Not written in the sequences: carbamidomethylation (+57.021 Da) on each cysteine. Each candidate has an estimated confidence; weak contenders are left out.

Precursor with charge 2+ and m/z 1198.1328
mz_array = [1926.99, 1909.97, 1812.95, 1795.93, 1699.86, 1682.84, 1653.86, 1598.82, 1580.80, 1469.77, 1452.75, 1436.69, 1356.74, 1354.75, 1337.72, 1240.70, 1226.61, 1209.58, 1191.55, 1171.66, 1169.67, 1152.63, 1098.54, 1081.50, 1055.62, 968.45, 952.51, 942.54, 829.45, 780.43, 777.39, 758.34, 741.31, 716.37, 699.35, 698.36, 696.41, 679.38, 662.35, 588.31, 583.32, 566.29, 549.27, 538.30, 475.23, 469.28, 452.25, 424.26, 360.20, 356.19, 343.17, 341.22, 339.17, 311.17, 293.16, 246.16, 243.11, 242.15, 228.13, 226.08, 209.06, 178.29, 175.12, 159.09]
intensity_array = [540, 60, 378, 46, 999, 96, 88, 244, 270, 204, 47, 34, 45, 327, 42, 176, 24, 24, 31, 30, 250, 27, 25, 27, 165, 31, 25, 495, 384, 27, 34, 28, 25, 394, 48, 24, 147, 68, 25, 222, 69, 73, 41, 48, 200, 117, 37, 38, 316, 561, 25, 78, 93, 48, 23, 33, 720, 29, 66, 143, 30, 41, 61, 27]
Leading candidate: NQILNLTT[Formyl]DNANILLQIDNAR [fairly high, 90%]
Molecular formula: C101H171N31O36 | Calculated mass: 2394.2503 Da | Explained intensity: 92% | Source protein: Keratin, type I cytoskeletal 10 (KRT10, P13645) | Position in protein: 208-228 | Protein's organism: Homo sapiens | Order taken from the database: N1-Q2
Fragment ions: y1 (175.12); y2 (246.16); y3 (360.20); y4 (475.23); y5 (588.31); y6 (716.37); y7 (829.45); y8 (942.54); y9 (1055.62); y10 (1169.67); y11 (1240.70); y12 (1354.75); y13 (1469.77); y14 (1598.82); y15 (1699.86); y16 (1812.95); y17 (1926.99); b2 (243.11); b3 (356.19); b4 (469.28); b5 (583.32); b6 (696.41); b11 (1226.61); y3-17 (343.17); y6-18 (698.36); y6-17 (699.35); y10-17 (1152.63); y12-17 (1337.72); y13-17 (1452.75); y14-18 (1580.80); y15-17 (1682.84); y16-17 (1795.93); y17-17 (1909.97); b2-17 (226.08); b3-17 (339.17); b4-17 (452.25); b5-17 (566.29); b6-17 (679.38); b7-17 (780.43); b11-17 (1209.58); int(LN) (228.13); int(QI) (242.15); int(ILN) (341.22)

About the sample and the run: Sample species: Mus musculus. Sample conditions: strain: EGFP-SSC cell line; material: spermatogonial stem cell lysate; treatment: H3K9me2 peptide bait; time: 48 h differentiation co-culture; extract: biotin-streptavidin peptide pull-down, on-bead digest. The protease here was trypsin. Data acquired on Orbitrap Fusion Lumos. The peak lists were processed by MaxQuant, which moves fragments of known charge to their 1+ m/z.